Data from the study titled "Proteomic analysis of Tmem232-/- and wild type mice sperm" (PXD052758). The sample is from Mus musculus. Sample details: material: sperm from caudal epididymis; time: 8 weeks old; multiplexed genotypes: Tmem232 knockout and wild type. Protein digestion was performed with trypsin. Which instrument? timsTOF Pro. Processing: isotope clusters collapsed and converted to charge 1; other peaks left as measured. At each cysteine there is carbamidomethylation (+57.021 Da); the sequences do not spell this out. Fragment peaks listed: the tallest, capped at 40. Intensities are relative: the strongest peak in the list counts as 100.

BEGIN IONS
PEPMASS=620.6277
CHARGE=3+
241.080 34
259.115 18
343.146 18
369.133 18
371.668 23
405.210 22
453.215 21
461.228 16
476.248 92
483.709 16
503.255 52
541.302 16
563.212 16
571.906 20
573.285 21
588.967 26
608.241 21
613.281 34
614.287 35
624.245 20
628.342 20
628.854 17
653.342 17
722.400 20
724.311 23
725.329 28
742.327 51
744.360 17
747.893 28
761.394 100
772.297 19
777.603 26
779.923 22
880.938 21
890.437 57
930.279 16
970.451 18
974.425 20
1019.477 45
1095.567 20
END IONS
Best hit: QEVQQEVEEWVASGNK (strong, 90%)
Mods: none; Error: -4.5 ppm; Intensity explained: 39%; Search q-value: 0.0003; Protein's organism: Mus musculus; Measured neutral mass: 1858.861 Da
Matched peaks: 241.080 (b2-NH3), 405.210 (y4), 476.248 (y5), 742.327 (b6), 744.360 (y7-NH3), 761.394 (y7), 890.437 (y8), 970.451 (b8), 1019.477 (y9)